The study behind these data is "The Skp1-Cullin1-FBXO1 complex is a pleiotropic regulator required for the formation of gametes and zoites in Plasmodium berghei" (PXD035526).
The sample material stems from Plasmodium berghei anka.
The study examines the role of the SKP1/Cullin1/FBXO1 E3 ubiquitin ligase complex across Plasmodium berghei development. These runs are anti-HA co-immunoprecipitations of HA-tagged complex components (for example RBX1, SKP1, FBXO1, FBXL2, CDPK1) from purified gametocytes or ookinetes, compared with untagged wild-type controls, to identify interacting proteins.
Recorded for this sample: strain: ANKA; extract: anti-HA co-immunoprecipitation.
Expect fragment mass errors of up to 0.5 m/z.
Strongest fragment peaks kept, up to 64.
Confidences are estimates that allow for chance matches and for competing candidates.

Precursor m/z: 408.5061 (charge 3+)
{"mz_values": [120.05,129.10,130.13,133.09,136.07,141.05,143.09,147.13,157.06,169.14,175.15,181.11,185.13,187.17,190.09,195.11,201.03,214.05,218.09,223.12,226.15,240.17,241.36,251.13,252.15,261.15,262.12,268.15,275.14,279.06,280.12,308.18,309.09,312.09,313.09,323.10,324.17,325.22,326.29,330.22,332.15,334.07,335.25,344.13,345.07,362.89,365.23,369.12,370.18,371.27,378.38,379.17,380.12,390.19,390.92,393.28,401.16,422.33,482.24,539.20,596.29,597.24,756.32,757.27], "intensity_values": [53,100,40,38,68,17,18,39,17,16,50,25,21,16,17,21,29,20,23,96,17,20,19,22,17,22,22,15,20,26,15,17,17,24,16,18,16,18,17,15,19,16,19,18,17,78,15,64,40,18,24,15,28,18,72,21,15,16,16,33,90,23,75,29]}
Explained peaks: y1 +R 175.15 | y2 +H 312.09 | y3 +G 369.12 | y4 +L 482.24 | y5 +G 539.20 | y6 +G 596.29 | y7 +C(+57.02) 756.32 | b2 +GC(+57.02) 218.09 | a2 190.09 | Imm-Y 136.07 | y6 M+1 597.24 | y7 M+1 757.27
Putative peptide: GC(+57.02)SYC(+57.02)GGLGHR (0.99)
Elemental formula: C48H74N18O16S2
Calculated mass: 1222.4972 Da
Share of listed intensity explained: 27%
Precursor neutral mass: 1222.496 Da